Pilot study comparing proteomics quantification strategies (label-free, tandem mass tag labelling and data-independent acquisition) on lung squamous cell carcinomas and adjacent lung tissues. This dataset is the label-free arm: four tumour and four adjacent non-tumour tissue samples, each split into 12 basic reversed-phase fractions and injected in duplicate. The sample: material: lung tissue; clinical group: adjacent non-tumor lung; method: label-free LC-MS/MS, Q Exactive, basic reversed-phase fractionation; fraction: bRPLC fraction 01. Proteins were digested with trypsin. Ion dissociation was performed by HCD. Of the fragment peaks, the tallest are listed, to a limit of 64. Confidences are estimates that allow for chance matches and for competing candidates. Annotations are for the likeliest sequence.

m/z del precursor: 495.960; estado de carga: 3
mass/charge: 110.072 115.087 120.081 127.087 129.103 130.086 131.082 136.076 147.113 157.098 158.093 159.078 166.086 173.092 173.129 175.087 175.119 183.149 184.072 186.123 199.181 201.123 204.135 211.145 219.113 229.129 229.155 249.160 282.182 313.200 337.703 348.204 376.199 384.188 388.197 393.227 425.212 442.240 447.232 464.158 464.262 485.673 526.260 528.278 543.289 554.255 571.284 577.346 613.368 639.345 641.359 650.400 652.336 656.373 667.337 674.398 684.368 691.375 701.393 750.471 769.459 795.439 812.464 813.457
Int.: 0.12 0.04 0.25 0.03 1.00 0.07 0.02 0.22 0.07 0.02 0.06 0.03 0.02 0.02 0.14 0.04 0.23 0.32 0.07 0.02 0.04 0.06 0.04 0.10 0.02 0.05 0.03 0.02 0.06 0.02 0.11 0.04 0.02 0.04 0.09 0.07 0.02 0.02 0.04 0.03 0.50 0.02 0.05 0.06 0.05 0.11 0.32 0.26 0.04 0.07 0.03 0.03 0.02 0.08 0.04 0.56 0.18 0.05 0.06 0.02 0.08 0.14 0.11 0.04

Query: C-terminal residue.
That is arginine (R).

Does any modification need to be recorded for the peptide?
Yes, this peptide carries carbamylation on the N-terminus.

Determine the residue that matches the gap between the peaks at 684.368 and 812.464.
Measured gap 128.096 versus residue mass 128.095: a match to lysine (K).

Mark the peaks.
F immonium at 120.081, a1 at 129.103, b1 at 157.098, y1-NH3 at 158.093, y1 at 175.119, internal PI-CO at 183.149, internal PI at 211.145, internal AF at 219.113, y2-NH3 at 229.129, internal PIA at 282.182, b2 at 313.200, y6(2+) at 337.703, y3-NH3 at 376.199, y3 at 393.227, b3-NH3 at 425.212, b3 at 442.240, y4-NH3 at 447.232, y4 at 464.262, internal REEL at 528.278, a4 at 543.289, b4-NH3 at 554.255, b4 at 571.284, y5 at 577.346, b11(2+) at 656.373, b5-NH3 at 667.337, y6 at 674.398, b5 at 684.368, b6-NH3 at 795.439, b6 at 812.464

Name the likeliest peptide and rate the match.
1) (carb)-LREELKPIAFAR - fairly confident, 90%

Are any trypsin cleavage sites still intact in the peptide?
1, after R2.

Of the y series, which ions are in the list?
y1, y3, y4, y5 and y6.